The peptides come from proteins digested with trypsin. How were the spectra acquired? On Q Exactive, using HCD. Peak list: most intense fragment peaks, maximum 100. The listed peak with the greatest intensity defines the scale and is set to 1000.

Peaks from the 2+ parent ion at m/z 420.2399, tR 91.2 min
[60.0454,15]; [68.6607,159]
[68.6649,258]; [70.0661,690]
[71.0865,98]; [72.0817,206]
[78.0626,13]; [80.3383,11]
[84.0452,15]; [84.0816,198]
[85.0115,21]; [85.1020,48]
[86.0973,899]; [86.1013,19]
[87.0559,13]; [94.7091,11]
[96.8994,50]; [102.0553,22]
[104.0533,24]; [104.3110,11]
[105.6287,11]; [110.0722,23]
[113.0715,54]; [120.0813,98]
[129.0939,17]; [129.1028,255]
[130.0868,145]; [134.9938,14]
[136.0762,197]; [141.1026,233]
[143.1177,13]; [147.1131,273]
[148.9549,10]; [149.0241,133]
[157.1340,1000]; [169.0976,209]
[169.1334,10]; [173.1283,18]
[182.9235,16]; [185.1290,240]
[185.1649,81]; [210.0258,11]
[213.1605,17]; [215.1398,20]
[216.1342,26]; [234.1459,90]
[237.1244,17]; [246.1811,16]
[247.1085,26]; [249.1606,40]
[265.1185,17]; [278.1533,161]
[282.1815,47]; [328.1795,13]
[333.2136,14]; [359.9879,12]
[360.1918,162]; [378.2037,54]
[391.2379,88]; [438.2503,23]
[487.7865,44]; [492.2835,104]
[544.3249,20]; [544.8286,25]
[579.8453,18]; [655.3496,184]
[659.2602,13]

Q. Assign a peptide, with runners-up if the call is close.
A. ALYTLMK - near certain

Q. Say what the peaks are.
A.
m/z 84.0816: immonium K-NH3
m/z 86.0973: immonium L/I
m/z 104.0533: immonium M
m/z 129.1028: y1-H2O
m/z 130.0868: y1-NH3
m/z 136.0762: immonium Y
m/z 147.1131: y1
m/z 157.1340: a2
m/z 185.1290: b2
m/z 215.1398: TL internal
m/z 237.1244: YT-CO internal
m/z 247.1085: YT-H2O internal
m/z 265.1185: YT internal
m/z 278.1533: y2
m/z 328.1795: y5^2
m/z 360.1918: LYT-H2O internal
m/z 378.2037: LYT internal
m/z 391.2379: y3
m/z 492.2835: y4
m/z 655.3496: y5

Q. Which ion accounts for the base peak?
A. m/z 157.1340 = a2; the first 2 residues (AL), charge 1+, minus CO.

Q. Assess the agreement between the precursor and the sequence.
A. The calculated value is m/z 420.2384, and the resulting error is +3.6 ppm.

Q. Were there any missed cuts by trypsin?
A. Missed cleavages: none.

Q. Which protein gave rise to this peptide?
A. Lipid droplet-associated hydrolase (Ldah, Q8BVA5), residues 66 to 72.